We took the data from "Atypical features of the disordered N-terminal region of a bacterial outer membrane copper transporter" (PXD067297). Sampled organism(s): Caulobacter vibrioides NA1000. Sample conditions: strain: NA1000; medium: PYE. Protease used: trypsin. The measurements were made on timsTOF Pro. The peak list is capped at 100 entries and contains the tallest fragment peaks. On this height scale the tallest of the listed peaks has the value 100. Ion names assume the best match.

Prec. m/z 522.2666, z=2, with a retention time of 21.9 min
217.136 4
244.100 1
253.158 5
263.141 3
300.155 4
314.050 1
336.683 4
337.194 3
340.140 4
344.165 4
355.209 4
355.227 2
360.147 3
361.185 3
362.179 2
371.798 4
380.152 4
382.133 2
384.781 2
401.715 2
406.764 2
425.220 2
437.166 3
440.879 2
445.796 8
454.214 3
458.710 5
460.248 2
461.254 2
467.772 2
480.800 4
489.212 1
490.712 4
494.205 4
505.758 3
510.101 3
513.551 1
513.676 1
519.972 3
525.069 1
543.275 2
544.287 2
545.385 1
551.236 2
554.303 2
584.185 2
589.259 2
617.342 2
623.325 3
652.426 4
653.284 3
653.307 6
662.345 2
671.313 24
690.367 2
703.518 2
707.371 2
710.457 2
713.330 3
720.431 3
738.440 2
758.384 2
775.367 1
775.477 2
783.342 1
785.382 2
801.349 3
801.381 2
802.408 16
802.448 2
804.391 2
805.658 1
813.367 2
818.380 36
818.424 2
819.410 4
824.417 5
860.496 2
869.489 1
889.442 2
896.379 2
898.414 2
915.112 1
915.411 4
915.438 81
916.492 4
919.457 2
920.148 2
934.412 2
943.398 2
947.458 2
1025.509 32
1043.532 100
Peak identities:
y5 671.313
y6 +F 818.380
y7 +P 915.438
y5-H2O 653.307
y6-NH3 801.349
y7-NH3 898.414
b3-H2O 355.209
parent 1043.532
Interpretation: KPFEGFYR (confidence 90%)
Modifications: none
Theoretical neutral mass: 1042.5236 Da
Backbone bonds with an ion: 3 of 7
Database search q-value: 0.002
Protein: Cation/multidrug efflux pump AcrB (acrB, A0A0H3CCS3)
Protein's organism: Caulobacter vibrioides
Observed mass: 1042.519 Da